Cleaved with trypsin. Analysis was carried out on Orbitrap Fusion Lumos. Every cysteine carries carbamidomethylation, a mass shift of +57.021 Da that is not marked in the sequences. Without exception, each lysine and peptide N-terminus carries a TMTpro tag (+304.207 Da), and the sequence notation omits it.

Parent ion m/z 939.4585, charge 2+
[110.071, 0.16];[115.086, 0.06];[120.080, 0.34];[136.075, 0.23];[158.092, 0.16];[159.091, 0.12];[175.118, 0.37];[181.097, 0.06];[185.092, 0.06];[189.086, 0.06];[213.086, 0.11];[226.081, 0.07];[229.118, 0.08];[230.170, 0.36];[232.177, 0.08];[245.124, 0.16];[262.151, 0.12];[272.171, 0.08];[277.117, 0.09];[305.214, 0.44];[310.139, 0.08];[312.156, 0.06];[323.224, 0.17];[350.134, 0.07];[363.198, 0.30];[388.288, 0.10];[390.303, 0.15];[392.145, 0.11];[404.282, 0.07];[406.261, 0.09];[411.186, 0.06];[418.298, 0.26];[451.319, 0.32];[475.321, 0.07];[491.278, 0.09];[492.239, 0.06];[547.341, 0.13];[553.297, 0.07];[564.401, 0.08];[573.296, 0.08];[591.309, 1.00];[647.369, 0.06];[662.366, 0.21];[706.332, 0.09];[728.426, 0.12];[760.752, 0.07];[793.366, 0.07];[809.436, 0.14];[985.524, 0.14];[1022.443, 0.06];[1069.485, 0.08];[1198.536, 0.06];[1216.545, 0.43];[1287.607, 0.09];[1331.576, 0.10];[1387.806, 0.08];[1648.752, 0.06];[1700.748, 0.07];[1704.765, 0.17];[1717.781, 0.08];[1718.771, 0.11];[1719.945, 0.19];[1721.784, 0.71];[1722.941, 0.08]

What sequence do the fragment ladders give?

Precursor record: m/z 939.4585 | charge 2+ | neutral mass 1876.902 Da.

y series read C-terminus first; origin at water plus a proton (19.018):
y1 175.118: +156.100 = R
y2 262.151: +87.033 = S
y3 363.198: +101.047 = T
y4 492.239: +129.041 = E
y5 591.309: +99.070 = V
y6 706.332: +115.023 = D
y7 793.366: +87.034 = S
y9 1069.485: +276.119 = a gap that fits E + F (order open)
y10 1216.545: +147.060 = F
y11 1331.576: +115.031 = D
Between the last y ion and the whole peptide (MH+): 546.33 = a gap that fits E + L/I, after taking off the terminal +304.21 (order open)

Start at 1.007 (a proton) and follow the b series from the N-terminus:
b1 418.298: +417.291 = L/I with the terminal +304.21
b2 547.341: +129.043 = E
b3 662.366: +115.025 = D
b4 809.436: +147.070 = F
b? 1287.607: +478.171 = an unassigned stretch

Together the steps give LEDF[276.119 Da]SDVETSR, with each open stretch written as its mass. L stands for leucine or isoleucine, which have the same mass.

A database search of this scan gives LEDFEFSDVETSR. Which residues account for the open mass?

276.119: EF, 276.111 by calculation
Peptide mass: 1876.902 Da (calculated).

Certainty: 99%
Explained peaks: 120.080 -> imm F, 158.092 -> y1-17, 175.118 -> y1, 189.086 -> TS internal, 229.118 -> VE internal, 245.124 -> y2-17, 262.151 -> y2, 277.117 -> FE internal, 305.214 -> cleaved tag, 350.134 -> FSD internal, 363.198 -> y3, 390.303 -> a1, 392.145 -> EDF internal, 418.298 -> b1, 492.239 -> y4, 547.341 -> b2, 573.296 -> y5-18, 591.309 -> y5, 662.366 -> b3, 706.332 -> y6, 793.366 -> y7, 809.436 -> b4, 1069.485 -> y9, 1198.536 -> y10-18, 1216.545 -> y10, 1287.607 -> b8, 1331.576 -> y11